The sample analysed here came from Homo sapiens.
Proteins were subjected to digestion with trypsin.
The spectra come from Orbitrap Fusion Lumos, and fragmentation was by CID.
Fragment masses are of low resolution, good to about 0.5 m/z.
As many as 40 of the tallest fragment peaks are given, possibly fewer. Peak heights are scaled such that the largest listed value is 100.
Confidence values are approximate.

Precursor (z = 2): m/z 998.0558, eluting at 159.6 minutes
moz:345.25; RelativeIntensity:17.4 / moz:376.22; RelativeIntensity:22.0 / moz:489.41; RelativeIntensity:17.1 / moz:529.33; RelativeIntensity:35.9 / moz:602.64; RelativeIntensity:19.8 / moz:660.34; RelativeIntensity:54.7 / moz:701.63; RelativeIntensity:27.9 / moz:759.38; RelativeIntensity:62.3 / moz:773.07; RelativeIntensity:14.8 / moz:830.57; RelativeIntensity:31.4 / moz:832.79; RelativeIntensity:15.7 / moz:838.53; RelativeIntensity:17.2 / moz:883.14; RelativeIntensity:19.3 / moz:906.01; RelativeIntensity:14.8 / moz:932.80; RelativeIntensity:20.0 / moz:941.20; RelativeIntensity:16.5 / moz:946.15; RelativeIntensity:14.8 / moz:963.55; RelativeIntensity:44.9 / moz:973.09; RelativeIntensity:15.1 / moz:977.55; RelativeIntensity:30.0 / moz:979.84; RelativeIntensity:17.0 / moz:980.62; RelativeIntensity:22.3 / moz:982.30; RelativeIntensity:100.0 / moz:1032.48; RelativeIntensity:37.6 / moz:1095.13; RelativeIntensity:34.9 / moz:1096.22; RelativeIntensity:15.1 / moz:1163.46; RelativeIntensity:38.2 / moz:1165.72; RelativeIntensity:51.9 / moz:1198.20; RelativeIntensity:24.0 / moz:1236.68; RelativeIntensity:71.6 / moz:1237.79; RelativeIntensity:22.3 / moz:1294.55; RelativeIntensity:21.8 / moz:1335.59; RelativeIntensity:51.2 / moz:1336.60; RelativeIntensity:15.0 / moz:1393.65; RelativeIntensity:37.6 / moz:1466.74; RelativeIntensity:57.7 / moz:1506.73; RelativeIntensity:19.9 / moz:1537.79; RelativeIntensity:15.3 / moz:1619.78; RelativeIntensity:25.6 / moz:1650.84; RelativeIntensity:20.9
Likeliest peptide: [+229.1629]-DLAMVASDMMVLLK[+229.1629]
Certainty: 99%
Molecular formula: C82[13C]8H157N17[15N]2O24S3; Monoisotopic mass: 1994.1020 Da; Mass error: -2.5 ppm; Bonds covered: 12 of 13; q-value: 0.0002; From protein: Retinoid-inducible serine carboxypeptidase (SCPEP1, Q9HB40); Location: 134-147; Taxon: Homo sapiens; Observed mass: 1994.097 Da; Stretches of unproven order: S7-D8
Peak identities: y1 376.22, y2 489.41, y4 701.63, y6 963.55, y8 1165.72, y9 1236.68, y10 1335.59, y11 1466.74, y12 1537.79, y13 1650.84, b1 345.25, b3 529.33, b4 660.34, b5 759.38, b6 830.57, b8 1032.48, b9 1163.46, b10 1294.55, b11 1393.65, b12 1506.73, b13 1619.78, y9 13C 1237.79, y10 13C 1336.60